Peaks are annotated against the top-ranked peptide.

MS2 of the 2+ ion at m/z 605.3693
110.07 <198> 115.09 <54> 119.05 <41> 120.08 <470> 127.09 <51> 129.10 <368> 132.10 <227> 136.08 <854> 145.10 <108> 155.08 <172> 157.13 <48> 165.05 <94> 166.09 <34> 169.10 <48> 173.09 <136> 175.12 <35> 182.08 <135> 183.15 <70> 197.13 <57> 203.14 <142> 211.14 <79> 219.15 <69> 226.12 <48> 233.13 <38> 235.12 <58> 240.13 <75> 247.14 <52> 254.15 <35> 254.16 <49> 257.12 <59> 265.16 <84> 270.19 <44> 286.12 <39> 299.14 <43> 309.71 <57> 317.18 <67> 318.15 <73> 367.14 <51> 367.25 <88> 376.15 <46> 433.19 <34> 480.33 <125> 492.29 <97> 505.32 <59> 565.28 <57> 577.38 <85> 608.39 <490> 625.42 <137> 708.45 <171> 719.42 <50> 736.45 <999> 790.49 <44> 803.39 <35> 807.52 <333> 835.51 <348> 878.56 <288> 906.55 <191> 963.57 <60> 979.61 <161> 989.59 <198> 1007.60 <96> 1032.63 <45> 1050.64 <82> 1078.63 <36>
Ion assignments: 132.10 (y_1), 203.14 (y_2), 254.16 (b_2), 367.25 (b_3), 480.33 (b_4), 608.39 (b_5), 708.45 (a_6), 719.42 (b_6-NH3), 736.45 (b_6), 807.52 (a_7), 835.51 (b_7), 878.56 (a_8), 906.55 (b_8), 979.61 (a_9), 989.59 (b_9-H2O), 1007.60 (b_9), 1050.64 (a_10), 1078.63 (b_10)
Call: RPILQQVATAL
P(correct): 0.99
Bond coverage: 9 of 10
Observed mass: 1208.724 Da
Order not shown by the fragments: R1-P2

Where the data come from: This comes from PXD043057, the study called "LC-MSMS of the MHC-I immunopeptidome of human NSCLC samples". The sample was taken from Homo sapiens. Conditions of this sample: material: lung tumor tissue; clinical group: non-small cell lung carcinoma; extract: MHC class I immunoprecipitation (W6/32), eluted peptides. Undigested sample; no protease applied. MS used: orbitrap.